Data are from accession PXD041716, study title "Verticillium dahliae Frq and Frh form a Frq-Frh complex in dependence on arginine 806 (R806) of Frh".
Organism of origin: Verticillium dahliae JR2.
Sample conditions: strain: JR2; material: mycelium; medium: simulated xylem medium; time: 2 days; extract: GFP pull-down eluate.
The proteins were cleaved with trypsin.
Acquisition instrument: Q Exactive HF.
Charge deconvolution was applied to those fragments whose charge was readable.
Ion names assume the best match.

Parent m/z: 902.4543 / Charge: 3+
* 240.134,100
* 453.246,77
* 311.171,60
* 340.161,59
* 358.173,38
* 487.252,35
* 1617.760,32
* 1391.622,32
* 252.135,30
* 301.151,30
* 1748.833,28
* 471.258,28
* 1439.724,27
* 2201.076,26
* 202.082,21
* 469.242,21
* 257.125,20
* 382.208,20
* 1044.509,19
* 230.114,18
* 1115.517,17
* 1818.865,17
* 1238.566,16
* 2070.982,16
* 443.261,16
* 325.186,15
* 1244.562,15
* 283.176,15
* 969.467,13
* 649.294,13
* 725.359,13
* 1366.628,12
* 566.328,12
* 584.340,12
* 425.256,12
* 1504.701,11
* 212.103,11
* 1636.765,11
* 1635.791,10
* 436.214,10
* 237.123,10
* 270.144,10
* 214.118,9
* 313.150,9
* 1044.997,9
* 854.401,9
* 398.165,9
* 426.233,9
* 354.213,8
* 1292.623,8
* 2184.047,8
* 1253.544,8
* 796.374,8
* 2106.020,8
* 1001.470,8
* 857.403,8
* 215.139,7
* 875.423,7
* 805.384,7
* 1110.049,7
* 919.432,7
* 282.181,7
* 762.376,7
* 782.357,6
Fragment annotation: 487.252 (y6), 257.125 (b3 +GAQ), 358.173 (b4 +T), 471.258 (b5 +I), 584.340 (b6 +L), 1439.724 (b13), 2106.020 (b20), 1110.049 (b21^2 +L), 230.114 (y3-H2O), 301.151 (y4-H2O), 469.242 (y6-H2O), 340.161 (b4-H2O), 453.246 (b5-H2O), 566.328 (b6-H2O), 1818.865 (b17-H2O), 1044.509 (b20-H2O^2), 1044.997 (b20-NH3^2), 443.261 (a5), 214.118 (internal AAA), 240.134 (internal PAA), 252.135 (internal PAT-H2O), 270.144 (internal PAT), 282.181 (internal LPA), 311.171 (internal PAAA), 382.208 (internal PAAAA), 398.165 (internal PGDQ)
Leading candidate: GAQTILDDINQNRPGDQPATLPAAAAS, 0.90
PTMs: none
Elemental formula: C113H185N35O42
Precursor mass error: -0.2 ppm
Bonds covered: 7 of 26
Observed mass: 2704.341 Da
Residues whose order the peaks leave open: G1-Q3, D7-R13, P14-T20, P22-S27